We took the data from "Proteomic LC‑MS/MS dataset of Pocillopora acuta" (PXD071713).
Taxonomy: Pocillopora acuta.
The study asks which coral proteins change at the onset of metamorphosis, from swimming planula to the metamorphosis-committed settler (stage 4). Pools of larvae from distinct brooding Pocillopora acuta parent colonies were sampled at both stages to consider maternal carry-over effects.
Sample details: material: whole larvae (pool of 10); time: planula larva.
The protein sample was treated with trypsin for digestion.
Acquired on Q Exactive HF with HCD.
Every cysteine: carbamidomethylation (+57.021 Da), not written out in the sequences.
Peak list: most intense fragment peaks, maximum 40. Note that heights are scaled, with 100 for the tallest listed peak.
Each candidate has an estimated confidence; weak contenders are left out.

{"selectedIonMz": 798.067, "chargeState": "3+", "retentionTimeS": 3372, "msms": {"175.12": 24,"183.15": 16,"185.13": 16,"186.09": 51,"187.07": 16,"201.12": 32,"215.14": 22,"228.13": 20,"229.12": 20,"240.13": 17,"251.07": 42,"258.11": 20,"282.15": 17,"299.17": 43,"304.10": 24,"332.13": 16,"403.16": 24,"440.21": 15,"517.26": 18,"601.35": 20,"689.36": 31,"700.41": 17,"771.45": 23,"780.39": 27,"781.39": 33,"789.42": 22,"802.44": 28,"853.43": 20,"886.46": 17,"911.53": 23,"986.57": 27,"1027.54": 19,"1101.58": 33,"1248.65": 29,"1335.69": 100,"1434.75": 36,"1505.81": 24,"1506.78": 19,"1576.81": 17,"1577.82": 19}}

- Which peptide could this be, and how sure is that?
  NALDAAMEAAVSFDALLNDANKK
Assignment confidence: confident
Alternatives: none

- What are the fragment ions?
  689.36 is y6 | 802.44 is y7 | 986.57 is y9 | 1101.58 is y10 | 1248.65 is y11 | 1335.69 is y12 | 1434.75 is y13 | 1505.81 is y14 | 1576.81 is y15 | 853.43 is y16^2+ | 186.09 is b2 | 299.17 is b3 | 282.15 is b3-NH3 | 185.13 is int AL | 187.07 is int DA | 201.12 is int LD-CO | 228.13 is int LN | 229.12 is int LD | 258.11 is int DAA | 332.13 is int AME | 403.16 is int AAME | 1577.82 is y15 isotope

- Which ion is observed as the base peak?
  Peak at m/z 1335.69, assigned y12: the last 12 residues (SFDALLNDANKK), charge 1+.

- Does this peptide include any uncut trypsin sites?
  Count: 1. Location: after K22.

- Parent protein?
  Dystonin (pdam_00009389, A0A3M6TLA7, Pocillopora damicornis), residues 10234 to 10256; it is shared, with other genes numbering 1.